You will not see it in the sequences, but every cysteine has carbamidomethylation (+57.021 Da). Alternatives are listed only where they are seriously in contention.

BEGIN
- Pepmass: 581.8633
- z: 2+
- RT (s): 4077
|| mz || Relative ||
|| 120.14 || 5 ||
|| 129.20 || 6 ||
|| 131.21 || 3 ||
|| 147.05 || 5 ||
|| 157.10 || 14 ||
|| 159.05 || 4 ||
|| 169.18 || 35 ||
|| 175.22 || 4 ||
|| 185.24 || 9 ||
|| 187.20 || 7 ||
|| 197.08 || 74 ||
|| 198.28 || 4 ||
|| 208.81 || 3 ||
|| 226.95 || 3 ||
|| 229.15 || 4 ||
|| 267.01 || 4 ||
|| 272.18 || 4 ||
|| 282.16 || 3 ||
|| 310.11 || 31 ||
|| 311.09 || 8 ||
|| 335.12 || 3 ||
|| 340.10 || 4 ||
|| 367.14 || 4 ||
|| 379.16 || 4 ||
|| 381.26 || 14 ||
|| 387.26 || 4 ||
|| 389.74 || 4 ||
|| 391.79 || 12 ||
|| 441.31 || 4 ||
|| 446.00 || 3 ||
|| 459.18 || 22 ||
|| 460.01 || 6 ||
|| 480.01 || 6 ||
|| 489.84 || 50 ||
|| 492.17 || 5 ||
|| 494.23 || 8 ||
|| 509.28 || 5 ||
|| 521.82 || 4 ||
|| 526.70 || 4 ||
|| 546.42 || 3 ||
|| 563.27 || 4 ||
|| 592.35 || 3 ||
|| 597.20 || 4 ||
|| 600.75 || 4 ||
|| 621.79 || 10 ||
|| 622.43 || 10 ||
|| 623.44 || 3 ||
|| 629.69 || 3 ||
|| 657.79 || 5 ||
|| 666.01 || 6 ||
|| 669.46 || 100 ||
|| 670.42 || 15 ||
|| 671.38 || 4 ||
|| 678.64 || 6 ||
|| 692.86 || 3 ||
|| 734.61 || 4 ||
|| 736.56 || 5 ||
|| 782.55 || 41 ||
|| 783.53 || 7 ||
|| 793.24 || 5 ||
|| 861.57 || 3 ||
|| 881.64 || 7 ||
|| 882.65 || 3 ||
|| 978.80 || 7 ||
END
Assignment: ALPVLPLPSGAK
Match confidence: 0.99
Competing matches: none
Chemical formula: C55H95N13O14
Monoisotopic mass: 1161.7121 Da
Precursor error: -0.1 ppm
Cleavages seen: 6 of 11
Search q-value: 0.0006
Protein: 4-hydroxythreonine-4-phosphate dehydrogenase (pdxA, A9VXC3)
Protein's organism: Methylorubrum extorquens
Precursor neutral mass: 1161.712 Da
Residues whose order the peaks leave open: A1-L2, P6-L7, P8-A11
Annotated peaks:
y1-H2O: 129.20
y1: 147.05
a2: 157.10
b2: 185.24
b3: 282.16
b4: 381.26
y8^2: 391.79
y5: 459.18
y5 13C: 460.01
y10^2: 489.84
y7: 669.46
y7 13C: 670.42
y8: 782.55
y9: 881.64
y9 13C: 882.65
y10: 978.80

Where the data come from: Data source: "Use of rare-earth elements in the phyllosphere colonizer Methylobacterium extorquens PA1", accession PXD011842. The sample is from Methylorubrum extorquens PA1. Experimental condition: strain: PA1; material: bacterial cells. Proteins were proteolysed with trypsin. Fragmentation was carried out by HCD, with Orbitrap Fusion as the instrument. MS2 resolution: low (0.5 m/z tolerance).